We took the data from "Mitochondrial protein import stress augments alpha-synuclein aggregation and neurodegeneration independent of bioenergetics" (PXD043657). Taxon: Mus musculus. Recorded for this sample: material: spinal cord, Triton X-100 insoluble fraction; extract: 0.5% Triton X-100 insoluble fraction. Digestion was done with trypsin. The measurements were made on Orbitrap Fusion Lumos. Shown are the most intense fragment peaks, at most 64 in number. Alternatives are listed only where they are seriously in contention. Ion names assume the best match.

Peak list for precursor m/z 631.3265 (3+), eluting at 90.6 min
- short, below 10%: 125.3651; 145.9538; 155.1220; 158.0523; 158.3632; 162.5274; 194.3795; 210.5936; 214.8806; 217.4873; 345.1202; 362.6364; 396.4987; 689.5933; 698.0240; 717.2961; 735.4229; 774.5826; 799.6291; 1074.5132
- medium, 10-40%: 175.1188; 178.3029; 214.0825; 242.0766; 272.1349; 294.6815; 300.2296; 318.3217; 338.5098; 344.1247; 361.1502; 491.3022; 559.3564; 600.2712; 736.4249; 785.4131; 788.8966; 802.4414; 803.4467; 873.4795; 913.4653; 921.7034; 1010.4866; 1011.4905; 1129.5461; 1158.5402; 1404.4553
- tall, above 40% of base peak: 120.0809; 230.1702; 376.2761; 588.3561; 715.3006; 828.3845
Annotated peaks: 376.2761 -> y1; 491.3022 -> y2; 588.3561 -> y3; 294.6815 -> y3(2+); 735.4229 -> y4; 272.1349 -> b2; 600.2712 -> b5; 715.3006 -> b6; 828.3845 -> b7; 1010.4866 -> b9-H2O; 120.0809 -> imm. F; 230.1702 -> tag ion; 1011.4905 -> b9-H2O isotope
Hits: {"DRVNDDLISEFPDK(tmt)": "confident"}
Modified residues: a TMT 6/10/11-plex tag on K14; Elemental formula: C79[13C]4H131N20[15N]O29; Monoisotopic mass: 1890.9526 Da; Error: +2.7 ppm; Intensity explained: 55%; Bond coverage: 8 of 13; Precursor neutral mass: 1890.958 Da; Residues whose order the peaks leave open: D1-R2, V3-D5, I8-E10